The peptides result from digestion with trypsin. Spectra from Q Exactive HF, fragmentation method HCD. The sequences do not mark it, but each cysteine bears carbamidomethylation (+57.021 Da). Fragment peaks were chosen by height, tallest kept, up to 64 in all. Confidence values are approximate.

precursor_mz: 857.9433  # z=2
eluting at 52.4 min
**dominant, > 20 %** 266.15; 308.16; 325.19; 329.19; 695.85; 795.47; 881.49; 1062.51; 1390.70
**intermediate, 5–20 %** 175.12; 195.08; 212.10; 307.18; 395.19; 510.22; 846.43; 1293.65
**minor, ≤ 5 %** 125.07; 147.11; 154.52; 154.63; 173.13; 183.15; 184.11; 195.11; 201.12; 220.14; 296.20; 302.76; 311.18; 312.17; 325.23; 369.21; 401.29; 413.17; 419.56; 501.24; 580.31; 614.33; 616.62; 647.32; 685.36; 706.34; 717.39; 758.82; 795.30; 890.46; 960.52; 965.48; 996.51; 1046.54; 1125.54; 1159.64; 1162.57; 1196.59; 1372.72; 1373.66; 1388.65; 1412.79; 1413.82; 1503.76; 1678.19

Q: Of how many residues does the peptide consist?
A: Its length is 17 residues.

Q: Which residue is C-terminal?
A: R, that is, arginine.

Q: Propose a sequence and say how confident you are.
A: NPIPPAEDPVALGDPGR [99%]

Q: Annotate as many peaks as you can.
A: 329.19 [y3], 1390.70 [y14], 308.16 [b3-NH3], 325.19 [b3], 881.49 [y9], 695.85 [y14(2+)], 266.15 [PPA internal], 212.10 [b2], 510.22 [PPAED internal], 307.18 [b3-H2O], 1293.65 [y13], 175.12 [y1], 195.08 [b2-NH3], 395.19 [PPAE internal], 996.51 [y10], 647.32 [y13(2+)], 1196.59 [y12], 312.17 [y3-NH3], 1373.66 [y14-NH3], 184.11 [a2], 501.24 [y5], 413.17 [PAED internal], 614.33 [y6], 311.18 [y3-H2O], 685.36 [y7], 195.11 [PP internal]